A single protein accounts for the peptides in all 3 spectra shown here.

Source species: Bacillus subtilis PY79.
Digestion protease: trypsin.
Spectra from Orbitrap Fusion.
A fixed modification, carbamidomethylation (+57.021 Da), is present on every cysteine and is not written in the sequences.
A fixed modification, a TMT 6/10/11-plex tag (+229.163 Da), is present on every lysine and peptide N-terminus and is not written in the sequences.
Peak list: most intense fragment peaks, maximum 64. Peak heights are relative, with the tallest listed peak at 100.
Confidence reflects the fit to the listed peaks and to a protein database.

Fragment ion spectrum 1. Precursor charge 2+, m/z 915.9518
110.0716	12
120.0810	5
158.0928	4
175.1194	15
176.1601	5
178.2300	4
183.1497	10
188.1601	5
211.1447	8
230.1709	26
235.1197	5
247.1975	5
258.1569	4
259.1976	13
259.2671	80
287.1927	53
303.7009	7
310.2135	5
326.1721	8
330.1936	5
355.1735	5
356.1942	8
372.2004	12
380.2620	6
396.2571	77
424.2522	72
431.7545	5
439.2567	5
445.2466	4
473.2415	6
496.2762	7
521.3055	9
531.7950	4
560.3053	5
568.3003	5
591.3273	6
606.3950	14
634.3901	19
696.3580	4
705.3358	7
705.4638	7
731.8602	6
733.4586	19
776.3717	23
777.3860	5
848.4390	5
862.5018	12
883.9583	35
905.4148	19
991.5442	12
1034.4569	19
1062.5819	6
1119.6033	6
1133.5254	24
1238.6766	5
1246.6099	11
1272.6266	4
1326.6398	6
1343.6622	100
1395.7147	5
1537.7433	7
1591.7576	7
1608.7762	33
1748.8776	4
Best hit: GHPIVEEAGFENM[Oxidation]R (confidence 99%)
Peaks accounted for: Imm-H (110.07) | Imm-F (120.08) | y1-NH3 (158.09) | y1 (175.12) | tag ion (230.17) | y2-CH4SO (258.16) | a1 (259.20) | b1 (287.19) | int PIV (310.21) | y3-CH4SO (372.20) | a2 (396.26) | b2 (424.25) | int PIVE (439.26) | b7++ (496.28) | b3 (521.31) | b8++ (531.80) | b9++ (560.31) | int PIVEE (568.30) | a4 (606.40) | b4 (634.39) | y6-CH4SO (705.34) | a5 (705.46) | b5 (733.46) | y7-CH4SO (776.37) | b6 (862.50) | p-CH4SO++ (883.96) | y8-CH4SO (905.41) | b7 (991.54) | y9-CH4SO (1034.46) | b8 (1062.58) | b9 (1119.60) | y10-CH4SO (1133.53) | y11-CH4SO (1246.61) | y12-CH4SO (1343.66) | b11 (1395.71)

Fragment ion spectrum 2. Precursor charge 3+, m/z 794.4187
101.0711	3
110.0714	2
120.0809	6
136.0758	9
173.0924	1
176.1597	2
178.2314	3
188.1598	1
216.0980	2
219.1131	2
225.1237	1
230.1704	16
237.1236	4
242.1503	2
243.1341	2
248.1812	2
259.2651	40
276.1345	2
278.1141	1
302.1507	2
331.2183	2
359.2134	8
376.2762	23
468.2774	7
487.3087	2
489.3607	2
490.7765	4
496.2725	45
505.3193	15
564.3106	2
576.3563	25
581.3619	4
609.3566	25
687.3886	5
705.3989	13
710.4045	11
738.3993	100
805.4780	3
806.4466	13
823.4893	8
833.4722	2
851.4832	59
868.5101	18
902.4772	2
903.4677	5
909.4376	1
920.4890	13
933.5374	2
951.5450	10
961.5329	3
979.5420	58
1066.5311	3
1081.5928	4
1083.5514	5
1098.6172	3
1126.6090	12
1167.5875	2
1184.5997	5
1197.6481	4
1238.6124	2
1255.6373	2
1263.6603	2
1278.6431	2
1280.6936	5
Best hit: EHIELQFATYNTEAEK (confidence 99%)
Peaks accounted for: Imm-Q (101.07) | Imm-H (110.07) | Imm-F (120.08) | Imm-Y (136.08) | int AT (173.09) | int NT (216.10) | int FA (219.11) | int IE-H2O (225.12) | tag ion (230.17) | int LQ (242.15) | int IE (243.13) | int QF (276.13) | int YN (278.11) | a1 (331.22) | b1 (359.21) | y1 (376.28) | a2 (468.28) | y2-H2O (487.31) | b2 (496.27) | y2 (505.32) | y3 (576.36) | a3 (581.36) | b3 (609.36) | y4-H2O (687.39) | y4 (705.40) | a4 (710.40) | b4 (738.40) | y5 (806.45) | a5 (823.49) | b5-H2O (833.47) | b5 (851.48) | y6-H2O (902.48) | y6-NH3 (903.47) | y6 (920.49) | a6 (951.55) | b6-H2O (961.53) | b6 (979.54) | y7-NH3 (1066.53) | y7 (1083.55) | a7 (1098.62) | b7 (1126.61) | y8 (1184.60) | b8 (1197.65) | y9-NH3 (1238.61) | y9 (1255.64) | b9-H2O (1280.69)

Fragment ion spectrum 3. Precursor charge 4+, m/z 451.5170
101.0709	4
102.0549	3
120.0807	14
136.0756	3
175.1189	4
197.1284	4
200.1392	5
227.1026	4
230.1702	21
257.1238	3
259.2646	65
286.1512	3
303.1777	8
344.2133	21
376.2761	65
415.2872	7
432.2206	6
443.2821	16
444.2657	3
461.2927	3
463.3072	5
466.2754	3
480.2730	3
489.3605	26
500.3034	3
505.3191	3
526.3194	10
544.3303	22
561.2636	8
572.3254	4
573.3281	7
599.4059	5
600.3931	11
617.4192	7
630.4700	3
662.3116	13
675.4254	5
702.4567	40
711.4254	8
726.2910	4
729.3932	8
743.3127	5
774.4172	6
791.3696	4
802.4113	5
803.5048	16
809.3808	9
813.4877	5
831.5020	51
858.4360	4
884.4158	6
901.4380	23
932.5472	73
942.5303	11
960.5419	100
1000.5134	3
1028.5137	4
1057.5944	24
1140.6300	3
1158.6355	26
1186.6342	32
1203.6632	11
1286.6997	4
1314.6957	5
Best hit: KDEEPEQIK (confidence 99%)
Peaks accounted for: Imm-Q (101.07) | Imm-E (102.05) | int EP (227.10) | tag ion (230.17) | y1 (376.28) | y2 (489.36) | y3-H2O (599.41) | y3-NH3 (600.39) | y3 (617.42) | b2 (702.46) | a3 (803.50) | b3-H2O (813.49) | b3 (831.50) | a4 (932.55) | b4-H2O (942.53) | b4 (960.54) | b5 (1057.59) | a6 (1158.64) | b6 (1186.63) | a7 (1286.70) | b7 (1314.70)

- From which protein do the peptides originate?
  NADH dehydrogenase-like protein YumB (yumB, O05267).

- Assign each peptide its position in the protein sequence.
  EHIELQFATYNTEAEK (139-154), KDEEPEQIK (248-256), GHPIVEEAGFENMR (268-281).

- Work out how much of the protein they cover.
  39 of its 406 residues (10%).